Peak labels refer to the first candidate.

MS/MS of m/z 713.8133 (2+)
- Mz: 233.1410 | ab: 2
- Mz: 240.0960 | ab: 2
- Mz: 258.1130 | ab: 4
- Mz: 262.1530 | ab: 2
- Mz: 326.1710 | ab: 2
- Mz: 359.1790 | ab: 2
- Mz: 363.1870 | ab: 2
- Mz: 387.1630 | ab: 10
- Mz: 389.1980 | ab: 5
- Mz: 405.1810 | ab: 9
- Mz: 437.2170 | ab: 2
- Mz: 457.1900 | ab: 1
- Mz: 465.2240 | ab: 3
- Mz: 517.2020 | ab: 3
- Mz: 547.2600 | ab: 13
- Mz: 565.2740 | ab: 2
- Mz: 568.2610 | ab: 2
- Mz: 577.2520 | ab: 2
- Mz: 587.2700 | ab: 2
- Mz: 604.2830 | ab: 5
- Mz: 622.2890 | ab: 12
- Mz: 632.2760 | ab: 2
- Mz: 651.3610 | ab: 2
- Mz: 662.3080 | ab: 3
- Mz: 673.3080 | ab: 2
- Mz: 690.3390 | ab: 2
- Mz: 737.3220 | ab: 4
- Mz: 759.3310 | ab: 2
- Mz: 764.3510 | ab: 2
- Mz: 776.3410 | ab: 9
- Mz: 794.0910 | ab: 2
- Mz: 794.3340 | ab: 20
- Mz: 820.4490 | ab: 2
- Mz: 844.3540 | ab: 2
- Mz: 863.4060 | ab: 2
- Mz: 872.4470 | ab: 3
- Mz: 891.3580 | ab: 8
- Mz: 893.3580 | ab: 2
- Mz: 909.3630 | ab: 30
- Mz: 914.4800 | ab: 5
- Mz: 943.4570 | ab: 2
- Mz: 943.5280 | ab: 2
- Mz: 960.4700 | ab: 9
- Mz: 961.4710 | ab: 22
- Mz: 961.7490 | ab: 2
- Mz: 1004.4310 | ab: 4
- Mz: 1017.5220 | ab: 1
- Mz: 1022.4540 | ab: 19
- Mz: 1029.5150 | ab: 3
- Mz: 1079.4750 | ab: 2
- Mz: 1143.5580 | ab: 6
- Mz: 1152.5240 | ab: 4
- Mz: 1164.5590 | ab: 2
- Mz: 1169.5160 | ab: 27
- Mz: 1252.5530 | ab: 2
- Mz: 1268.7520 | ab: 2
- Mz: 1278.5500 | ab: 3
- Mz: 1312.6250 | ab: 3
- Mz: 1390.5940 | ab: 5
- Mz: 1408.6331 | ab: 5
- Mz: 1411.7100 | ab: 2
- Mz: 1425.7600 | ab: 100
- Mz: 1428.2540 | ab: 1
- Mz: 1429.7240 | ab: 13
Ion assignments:
m/z 262.1530: y2
m/z 565.2740: y4
m/z 622.2890: y5
m/z 737.3220: y6
m/z 794.3340: y7
m/z 909.3630: y8
m/z 1022.4540: y9
m/z 1169.5160: y10
m/z 258.1130: b2
m/z 405.1810: b3
m/z 547.2600: y4-H2O
m/z 604.2830: y5-H2O
m/z 776.3410: y7-H2O
m/z 891.3580: y8-H2O
m/z 1004.4310: y9-H2O
m/z 240.0960: b2-H2O
m/z 387.1630: b3-H2O
m/z 844.3540: b8-H2O
Putative peptide: EQFLDGDGW(+15.99)TSR - moderate, 75%
Measured neutral mass: 1425.612 Da

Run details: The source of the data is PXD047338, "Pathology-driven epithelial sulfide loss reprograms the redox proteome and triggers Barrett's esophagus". Sample origin: Homo sapiens. Sample conditions: material: esophageal biopsy. Proteolysis was carried out with trypsin. Mass spectrometer: timsTOF Pro 2.